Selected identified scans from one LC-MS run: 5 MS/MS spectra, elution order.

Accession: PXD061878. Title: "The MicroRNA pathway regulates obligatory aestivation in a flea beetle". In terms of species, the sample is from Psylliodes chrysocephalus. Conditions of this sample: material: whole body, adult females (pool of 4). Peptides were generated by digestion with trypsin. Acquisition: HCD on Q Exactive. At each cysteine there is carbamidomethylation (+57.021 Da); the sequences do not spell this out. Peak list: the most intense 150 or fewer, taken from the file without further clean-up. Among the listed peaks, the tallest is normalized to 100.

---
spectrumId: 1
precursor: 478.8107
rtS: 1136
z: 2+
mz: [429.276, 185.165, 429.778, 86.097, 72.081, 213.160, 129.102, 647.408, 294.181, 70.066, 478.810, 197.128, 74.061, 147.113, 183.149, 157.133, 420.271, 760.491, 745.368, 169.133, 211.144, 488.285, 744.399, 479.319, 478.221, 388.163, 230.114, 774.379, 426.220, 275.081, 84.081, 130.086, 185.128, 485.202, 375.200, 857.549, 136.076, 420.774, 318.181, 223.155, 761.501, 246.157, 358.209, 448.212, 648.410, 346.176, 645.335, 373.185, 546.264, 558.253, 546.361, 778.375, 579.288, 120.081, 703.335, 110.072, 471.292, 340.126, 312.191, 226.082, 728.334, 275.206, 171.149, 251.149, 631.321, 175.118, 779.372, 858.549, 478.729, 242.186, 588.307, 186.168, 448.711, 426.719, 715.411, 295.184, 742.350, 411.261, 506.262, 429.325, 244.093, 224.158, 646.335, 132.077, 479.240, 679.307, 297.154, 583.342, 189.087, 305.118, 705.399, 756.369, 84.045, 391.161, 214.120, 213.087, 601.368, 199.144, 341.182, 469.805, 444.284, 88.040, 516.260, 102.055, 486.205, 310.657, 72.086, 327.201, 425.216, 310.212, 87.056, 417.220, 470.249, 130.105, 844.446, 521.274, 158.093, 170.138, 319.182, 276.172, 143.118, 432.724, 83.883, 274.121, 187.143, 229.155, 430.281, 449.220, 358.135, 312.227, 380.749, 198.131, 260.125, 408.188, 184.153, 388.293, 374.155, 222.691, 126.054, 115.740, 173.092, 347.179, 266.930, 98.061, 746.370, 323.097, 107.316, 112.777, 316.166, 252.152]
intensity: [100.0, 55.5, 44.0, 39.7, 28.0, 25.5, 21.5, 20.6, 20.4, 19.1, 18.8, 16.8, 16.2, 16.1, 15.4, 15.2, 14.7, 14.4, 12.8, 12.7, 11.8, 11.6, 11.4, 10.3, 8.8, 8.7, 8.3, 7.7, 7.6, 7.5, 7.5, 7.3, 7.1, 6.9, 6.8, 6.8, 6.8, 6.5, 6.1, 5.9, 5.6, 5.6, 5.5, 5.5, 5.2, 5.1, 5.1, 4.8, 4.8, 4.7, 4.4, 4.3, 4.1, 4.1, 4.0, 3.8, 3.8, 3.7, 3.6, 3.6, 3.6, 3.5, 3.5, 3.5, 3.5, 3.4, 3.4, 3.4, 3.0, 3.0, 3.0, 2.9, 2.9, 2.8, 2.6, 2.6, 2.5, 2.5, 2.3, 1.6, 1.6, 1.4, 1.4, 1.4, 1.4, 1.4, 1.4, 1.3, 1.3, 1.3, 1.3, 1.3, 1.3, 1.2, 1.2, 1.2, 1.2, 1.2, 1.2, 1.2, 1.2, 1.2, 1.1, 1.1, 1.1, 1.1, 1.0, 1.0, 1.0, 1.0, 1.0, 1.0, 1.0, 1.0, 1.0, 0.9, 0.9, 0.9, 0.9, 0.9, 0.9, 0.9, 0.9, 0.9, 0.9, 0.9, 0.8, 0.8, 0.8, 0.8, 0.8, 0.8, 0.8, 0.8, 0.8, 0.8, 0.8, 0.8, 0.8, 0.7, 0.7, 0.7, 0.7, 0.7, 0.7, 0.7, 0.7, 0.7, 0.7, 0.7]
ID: VPLTSALKK (99%)
Chemical formula: C44H81N11O12
Matched intensity: 58%
Bonds covered: 7 of 8
Observed mass: 955.607 Da
Interpreted peaks: P immonium at 70.066, V immonium at 72.081, T immonium at 74.061, K-NH3 immonium at 84.081, L/I immonium at 86.097, y1-H2O at 129.102, y1-NH3 at 130.086, y1-H2O iso1 at 130.105, y1 at 147.113, internal AL-CO at 157.133, a2 at 169.133, a2 iso1 at 170.138, internal PL-CO at 183.149, internal PL-CO iso1 at 184.153, internal AL at 185.128, internal TS at 189.087, b2 at 197.128, b2 iso1 at 198.131, internal PL at 211.144, internal LK at 242.186, internal TSA at 260.125, y2 at 275.206, internal PLT-H2O at 294.181, internal PLT-H2O iso1 at 295.184, b3 at 310.212, internal PLT at 312.191, y7^2 at 380.749, y3 at 388.293, b4 at 411.261, y8-H2O^2 at 420.271, y8-H2O^2 iso1 at 420.774, y8^2 at 429.276, y8^2 iso1 at 429.778, y8^2 iso2 at 430.281, prec-H2O^2 at 469.805, prec^2 at 478.810, y5 at 546.361, internal PLTSAL at 583.342, y6 at 647.408, y6 iso1 at 648.410, y7 at 760.491, y7 iso1 at 761.501, y8 at 857.549, y8 iso1 at 858.549

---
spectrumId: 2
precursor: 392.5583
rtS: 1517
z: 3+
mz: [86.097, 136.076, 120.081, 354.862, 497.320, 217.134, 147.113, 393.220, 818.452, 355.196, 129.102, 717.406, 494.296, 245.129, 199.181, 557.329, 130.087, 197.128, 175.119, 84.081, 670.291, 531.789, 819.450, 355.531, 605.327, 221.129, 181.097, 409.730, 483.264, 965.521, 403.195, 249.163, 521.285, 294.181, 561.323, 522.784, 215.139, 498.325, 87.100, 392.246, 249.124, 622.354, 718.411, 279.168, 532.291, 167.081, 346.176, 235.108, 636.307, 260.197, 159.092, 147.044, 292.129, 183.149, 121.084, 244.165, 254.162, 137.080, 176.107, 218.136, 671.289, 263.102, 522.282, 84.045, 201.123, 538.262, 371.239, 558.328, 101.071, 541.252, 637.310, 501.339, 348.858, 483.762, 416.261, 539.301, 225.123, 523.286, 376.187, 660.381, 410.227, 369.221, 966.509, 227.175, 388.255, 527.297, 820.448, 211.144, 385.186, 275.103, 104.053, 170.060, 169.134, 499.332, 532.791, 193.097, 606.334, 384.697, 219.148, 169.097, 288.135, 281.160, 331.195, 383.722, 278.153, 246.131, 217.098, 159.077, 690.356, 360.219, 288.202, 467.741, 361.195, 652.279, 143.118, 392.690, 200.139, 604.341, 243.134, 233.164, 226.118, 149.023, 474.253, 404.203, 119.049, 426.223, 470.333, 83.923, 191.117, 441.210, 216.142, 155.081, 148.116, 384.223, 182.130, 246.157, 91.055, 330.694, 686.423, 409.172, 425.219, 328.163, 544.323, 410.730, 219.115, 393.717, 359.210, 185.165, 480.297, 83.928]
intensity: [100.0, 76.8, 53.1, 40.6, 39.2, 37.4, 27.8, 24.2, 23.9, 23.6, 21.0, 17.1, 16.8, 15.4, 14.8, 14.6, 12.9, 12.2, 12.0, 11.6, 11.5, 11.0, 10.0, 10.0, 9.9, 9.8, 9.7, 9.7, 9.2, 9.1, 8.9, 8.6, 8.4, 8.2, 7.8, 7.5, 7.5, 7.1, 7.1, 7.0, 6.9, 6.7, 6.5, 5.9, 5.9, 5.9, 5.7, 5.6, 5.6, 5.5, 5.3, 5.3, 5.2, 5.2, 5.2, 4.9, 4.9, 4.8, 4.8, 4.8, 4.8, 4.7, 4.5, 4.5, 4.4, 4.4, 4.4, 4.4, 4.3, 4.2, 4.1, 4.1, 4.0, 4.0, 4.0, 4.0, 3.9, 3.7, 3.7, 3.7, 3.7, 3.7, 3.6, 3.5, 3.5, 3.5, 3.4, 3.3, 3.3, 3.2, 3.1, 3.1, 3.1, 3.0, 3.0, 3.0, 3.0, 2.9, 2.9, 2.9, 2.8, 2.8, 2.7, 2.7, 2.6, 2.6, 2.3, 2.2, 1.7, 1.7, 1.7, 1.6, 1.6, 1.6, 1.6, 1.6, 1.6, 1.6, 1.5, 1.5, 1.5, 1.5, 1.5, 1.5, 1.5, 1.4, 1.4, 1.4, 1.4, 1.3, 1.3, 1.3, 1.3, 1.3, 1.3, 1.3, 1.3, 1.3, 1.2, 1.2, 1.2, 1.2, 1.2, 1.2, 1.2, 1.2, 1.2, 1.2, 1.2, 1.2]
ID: IPFTGYPRPK (99%)
Chemical formula: C57H86N14O13
Matched intensity: 63%
Bonds covered: 8 of 9
Observed mass: 1174.653 Da
Interpreted peaks: K-NH3 immonium at 84.081, L/I immonium at 86.097, L/I immonium iso1 at 87.100, F immonium at 120.081, F immonium iso1 at 121.084, y1-H2O at 129.102, y1-NH3 at 130.087, Y immonium at 136.076, Y immonium iso1 at 137.080, y1 at 147.113, y1 iso1 at 148.116, internal TG at 159.077, a2 at 183.149, b2 at 211.144, internal PF-CO at 217.134, internal PF-CO iso1 at 218.136, internal FT-CO at 221.129, y2 at 244.165, internal PF at 245.129, internal PF iso1 at 246.131, internal FT at 249.124, y4^2 at 249.163, internal PR at 254.162, internal PFT-H2O at 328.163, y5^2 at 330.694, internal PFT at 346.176, y9^3 at 354.862, y9^3 iso1 at 355.196, y9^3 iso2 at 355.531, y6^2 at 359.210, internal PFTG at 403.195, internal PFTG iso1 at 404.203, y7^2 at 409.730, y4-NH3 at 480.297, y8^2 at 483.264, y8^2 iso1 at 483.762, y4 at 497.320, y4 iso1 at 498.325, y4 iso2 at 499.332, y9-H2O^2 at 522.784, y9-H2O^2 iso1 at 523.286, y9^2 at 531.789, y9^2 iso1 at 532.291, y9^2 iso2 at 532.791, y5 at 660.381, y6 at 717.406, y6 iso1 at 718.411, y7 at 818.452, y7 iso1 at 819.450, y7 iso2 at 820.448, y8 at 965.521

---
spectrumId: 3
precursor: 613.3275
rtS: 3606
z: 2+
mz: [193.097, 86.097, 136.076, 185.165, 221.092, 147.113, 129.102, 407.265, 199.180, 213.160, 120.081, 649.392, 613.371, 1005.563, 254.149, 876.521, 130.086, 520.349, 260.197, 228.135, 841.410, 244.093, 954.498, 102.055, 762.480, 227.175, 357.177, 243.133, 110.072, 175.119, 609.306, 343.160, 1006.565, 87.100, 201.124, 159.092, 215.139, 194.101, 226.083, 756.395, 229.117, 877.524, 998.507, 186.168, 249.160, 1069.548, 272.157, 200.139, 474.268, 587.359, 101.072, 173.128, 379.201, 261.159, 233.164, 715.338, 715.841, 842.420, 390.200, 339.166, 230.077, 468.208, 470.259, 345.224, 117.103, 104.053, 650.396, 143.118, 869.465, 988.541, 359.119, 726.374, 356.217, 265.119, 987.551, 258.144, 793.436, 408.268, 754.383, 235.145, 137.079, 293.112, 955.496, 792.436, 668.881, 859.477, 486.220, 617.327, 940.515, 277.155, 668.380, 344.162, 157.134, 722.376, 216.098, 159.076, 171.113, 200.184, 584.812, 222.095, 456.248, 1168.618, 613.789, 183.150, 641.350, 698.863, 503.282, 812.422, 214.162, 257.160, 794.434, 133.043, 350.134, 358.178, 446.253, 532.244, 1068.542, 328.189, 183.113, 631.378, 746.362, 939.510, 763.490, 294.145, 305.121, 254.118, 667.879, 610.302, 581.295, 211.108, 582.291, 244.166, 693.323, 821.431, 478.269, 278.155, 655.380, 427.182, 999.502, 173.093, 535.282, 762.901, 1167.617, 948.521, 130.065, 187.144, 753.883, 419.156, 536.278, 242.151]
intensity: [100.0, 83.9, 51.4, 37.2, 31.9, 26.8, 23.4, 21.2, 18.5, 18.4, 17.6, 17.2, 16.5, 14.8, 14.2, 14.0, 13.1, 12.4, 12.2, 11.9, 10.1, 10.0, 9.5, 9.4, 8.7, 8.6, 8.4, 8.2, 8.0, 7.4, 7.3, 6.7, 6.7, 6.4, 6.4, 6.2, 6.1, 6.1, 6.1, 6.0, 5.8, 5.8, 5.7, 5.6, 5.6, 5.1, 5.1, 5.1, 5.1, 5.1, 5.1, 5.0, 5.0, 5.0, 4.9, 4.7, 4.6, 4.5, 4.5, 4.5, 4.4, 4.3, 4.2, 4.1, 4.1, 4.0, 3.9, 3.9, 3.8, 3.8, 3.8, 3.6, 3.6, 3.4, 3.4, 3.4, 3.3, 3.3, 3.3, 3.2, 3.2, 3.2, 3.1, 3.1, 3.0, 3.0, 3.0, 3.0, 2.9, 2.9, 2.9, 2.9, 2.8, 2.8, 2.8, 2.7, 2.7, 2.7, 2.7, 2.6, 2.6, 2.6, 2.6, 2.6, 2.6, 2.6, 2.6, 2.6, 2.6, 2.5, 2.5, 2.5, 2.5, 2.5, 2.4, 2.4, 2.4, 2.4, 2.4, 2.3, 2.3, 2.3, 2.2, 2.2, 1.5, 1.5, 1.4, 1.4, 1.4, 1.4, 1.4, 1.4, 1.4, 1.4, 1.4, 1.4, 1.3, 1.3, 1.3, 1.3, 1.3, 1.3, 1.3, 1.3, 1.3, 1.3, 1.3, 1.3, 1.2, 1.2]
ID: ASIIDFTVTMK (99%)
Chemical formula: C55H92N12O17S
Matched intensity: 23%
Bonds covered: 8 of 10
Observed mass: 1224.640 Da
Interpreted peaks: L/I immonium at 86.097, L/I immonium iso1 at 87.100, M immonium at 104.053, F immonium at 120.081, y1-H2O at 129.102, y1-NH3 at 130.086, y1 at 147.113, b2 at 159.076, a3 at 244.166, b3-H2O at 254.149, b3 at 272.157, y2 at 278.155, y3 at 379.201, y4 at 478.269, y6 at 726.374, y7 at 841.410, y7 iso1 at 842.420, y8 at 954.498, y8 iso1 at 955.496

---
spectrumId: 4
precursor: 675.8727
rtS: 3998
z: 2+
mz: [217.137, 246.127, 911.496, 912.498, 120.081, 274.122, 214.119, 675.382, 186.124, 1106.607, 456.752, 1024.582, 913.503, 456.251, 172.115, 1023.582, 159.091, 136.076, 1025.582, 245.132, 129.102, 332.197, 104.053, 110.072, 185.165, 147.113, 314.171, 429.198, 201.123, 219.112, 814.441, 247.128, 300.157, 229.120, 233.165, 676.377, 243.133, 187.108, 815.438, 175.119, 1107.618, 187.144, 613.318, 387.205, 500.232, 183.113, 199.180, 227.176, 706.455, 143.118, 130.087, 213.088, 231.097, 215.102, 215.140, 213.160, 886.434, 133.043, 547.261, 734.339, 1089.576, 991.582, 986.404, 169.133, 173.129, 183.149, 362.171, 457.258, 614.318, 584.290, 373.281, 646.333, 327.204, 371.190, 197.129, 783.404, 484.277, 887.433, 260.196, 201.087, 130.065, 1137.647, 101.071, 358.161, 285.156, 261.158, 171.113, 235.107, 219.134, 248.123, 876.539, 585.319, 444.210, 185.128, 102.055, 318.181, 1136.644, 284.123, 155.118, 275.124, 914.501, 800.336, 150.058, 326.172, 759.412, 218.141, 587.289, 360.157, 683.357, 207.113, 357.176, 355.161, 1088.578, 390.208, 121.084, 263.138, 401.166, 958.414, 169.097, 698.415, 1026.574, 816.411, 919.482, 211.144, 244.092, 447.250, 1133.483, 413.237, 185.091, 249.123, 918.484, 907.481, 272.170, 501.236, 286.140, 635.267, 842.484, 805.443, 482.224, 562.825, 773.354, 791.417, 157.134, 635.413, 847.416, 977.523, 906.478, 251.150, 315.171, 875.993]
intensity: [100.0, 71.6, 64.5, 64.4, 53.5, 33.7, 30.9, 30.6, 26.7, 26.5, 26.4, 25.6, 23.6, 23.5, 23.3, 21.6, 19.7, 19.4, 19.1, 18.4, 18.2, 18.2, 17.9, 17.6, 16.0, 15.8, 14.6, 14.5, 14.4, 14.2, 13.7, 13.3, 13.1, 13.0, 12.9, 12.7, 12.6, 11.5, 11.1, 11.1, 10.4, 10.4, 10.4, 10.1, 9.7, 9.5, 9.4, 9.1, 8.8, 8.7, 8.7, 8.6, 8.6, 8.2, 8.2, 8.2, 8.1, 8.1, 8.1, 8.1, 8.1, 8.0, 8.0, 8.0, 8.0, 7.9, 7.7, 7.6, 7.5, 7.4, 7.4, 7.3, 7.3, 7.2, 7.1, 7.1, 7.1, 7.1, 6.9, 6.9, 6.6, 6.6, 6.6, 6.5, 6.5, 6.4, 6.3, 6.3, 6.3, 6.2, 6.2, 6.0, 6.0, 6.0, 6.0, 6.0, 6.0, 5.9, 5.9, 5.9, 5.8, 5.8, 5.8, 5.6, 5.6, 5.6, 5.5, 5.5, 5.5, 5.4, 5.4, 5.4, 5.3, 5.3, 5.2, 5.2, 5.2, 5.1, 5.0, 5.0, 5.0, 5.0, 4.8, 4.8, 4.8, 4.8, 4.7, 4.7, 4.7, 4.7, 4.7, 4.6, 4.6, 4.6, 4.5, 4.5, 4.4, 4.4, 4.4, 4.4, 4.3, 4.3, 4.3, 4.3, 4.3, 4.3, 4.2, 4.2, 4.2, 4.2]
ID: MIDDGLAYVIIK (99%)
Chemical formula: C62H103N13O18S
Matched intensity: 17%
Bonds covered: 7 of 11
Observed mass: 1349.731 Da
Interpreted peaks: M immonium at 104.053, y1-H2O at 129.102, y1-NH3 at 130.087, Y immonium at 136.076, y1 at 147.113, a2 at 217.137, a2 iso1 at 218.141, b2 at 245.132, y2 at 260.196, b3 at 360.157, y3 at 373.281, y5 at 635.413, y6 at 706.455, y9 at 991.582, y10-NH3 at 1089.576, y10 at 1106.607, y10 iso1 at 1107.618

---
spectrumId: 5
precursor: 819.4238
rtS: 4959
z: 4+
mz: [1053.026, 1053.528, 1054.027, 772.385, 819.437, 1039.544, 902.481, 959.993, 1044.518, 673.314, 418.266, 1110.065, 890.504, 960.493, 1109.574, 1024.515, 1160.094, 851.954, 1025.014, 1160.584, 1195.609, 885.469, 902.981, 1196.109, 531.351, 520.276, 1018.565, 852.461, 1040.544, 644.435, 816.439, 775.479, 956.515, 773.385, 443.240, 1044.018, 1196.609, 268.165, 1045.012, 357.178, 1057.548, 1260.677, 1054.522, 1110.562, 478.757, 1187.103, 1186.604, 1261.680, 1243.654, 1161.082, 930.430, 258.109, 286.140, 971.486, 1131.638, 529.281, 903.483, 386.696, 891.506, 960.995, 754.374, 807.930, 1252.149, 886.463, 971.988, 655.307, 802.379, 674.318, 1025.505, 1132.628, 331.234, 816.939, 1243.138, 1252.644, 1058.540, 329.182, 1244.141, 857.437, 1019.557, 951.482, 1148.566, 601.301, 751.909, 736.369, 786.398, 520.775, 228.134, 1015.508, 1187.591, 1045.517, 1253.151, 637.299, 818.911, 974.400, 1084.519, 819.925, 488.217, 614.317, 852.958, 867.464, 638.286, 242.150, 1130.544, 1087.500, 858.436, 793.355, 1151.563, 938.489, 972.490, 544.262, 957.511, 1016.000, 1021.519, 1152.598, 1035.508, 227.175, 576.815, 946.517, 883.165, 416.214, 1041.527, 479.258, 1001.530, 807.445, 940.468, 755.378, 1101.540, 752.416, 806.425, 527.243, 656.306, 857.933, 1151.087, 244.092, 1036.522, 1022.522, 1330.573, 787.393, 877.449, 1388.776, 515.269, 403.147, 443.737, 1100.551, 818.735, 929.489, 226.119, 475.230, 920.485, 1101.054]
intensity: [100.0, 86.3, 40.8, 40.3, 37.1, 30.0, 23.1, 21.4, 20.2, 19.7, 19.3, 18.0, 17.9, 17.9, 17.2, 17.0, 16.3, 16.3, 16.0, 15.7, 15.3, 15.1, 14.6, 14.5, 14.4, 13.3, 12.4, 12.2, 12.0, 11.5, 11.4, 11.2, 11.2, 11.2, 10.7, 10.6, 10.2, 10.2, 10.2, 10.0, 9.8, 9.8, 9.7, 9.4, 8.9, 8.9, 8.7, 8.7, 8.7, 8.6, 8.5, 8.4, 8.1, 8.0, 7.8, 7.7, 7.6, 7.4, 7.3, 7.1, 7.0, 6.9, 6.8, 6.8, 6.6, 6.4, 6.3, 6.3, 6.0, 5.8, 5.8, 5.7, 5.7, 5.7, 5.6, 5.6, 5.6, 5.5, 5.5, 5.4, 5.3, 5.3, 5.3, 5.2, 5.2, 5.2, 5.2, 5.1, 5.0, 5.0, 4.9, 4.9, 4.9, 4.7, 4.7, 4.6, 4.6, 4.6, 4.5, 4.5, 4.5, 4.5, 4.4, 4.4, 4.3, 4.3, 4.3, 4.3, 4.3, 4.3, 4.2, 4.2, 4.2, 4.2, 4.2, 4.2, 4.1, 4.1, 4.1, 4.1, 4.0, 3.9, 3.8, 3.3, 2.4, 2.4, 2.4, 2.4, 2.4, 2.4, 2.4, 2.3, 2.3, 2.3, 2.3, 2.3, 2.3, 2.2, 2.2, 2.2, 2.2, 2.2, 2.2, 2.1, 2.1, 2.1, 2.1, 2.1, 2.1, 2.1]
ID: VGEASTQVLATIGEDTAENKELQDMLLSLAK (99%)
Chemical formula: C139H236N36O52S
Matched intensity: 71%
Bonds covered: 24 of 30
Observed mass: 3273.666 Da
Interpreted peaks: internal LL at 227.175, internal QV at 228.134, internal LQ at 242.150, internal EN at 244.092, internal GEA at 258.109, b3 at 286.140, a4 at 329.182, y3 at 331.234, b4 at 357.178, internal GEDT at 403.147, internal STQV at 416.214, y4 at 418.266, internal LQDM at 488.217, b6-H2O at 527.243, y5 at 531.351, y6 at 644.435, b7-H2O at 655.307, b7-H2O iso1 at 656.306, b7 at 673.314, b7 iso1 at 674.318, y13^2 at 751.909, y13^2 iso1 at 752.416, b8-H2O at 754.374, b8-H2O iso1 at 755.378, b8 at 772.385, b8 iso1 at 773.385, y7 at 775.479, y14-NH3^2 at 807.930, y14^2 at 816.439, y14^2 iso1 at 816.939, y15^2 at 851.954, y15^2 iso1 at 852.461, y15^2 iso2 at 852.958, b9-H2O at 867.464, b9 at 885.469, y8 at 890.504, y8 iso1 at 891.506, y16^2 at 902.481, y16^2 iso1 at 902.981, y16^2 iso2 at 903.483, b10-H2O at 938.489, y17-NH3^2 at 951.482, b10 at 956.515, b10 iso1 at 957.511, y17^2 at 959.993, y17^2 iso1 at 960.493, y17^2 iso2 at 960.995, y9-NH3 at 1001.530, y18-H2O^2 at 1015.508, y9 at 1018.565, y18^2 at 1024.515, y18^2 iso1 at 1025.014, b11-H2O at 1039.544, b11-H2O iso1 at 1040.544, y19-H2O^2 at 1044.018, y19-NH3^2 at 1044.518, y19-NH3^2 iso1 at 1045.012, y19-NH3^2 iso2 at 1045.517, y19^2 at 1053.026, y19^2 iso1 at 1053.528, y19^2 iso2 at 1054.027, y19^2 iso3 at 1054.522, b11 at 1057.548, y20-H2O^2 at 1100.551, y20-H2O^2 iso1 at 1101.054, y20^2 at 1109.574, y10 at 1131.638, y21-H2O^2 at 1151.087, y21^2 at 1160.094, y22-H2O^2 at 1186.604, y22-H2O^2 iso1 at 1187.103, y22^2 at 1195.609, y22^2 iso1 at 1196.109, y22^2 iso2 at 1196.609, y23-H2O^2 at 1243.138, y23^2 at 1252.149, y23^2 iso1 at 1252.644, y23^2 iso2 at 1253.151, y11 at 1260.677, y11 iso1 at 1261.680, y12 at 1388.776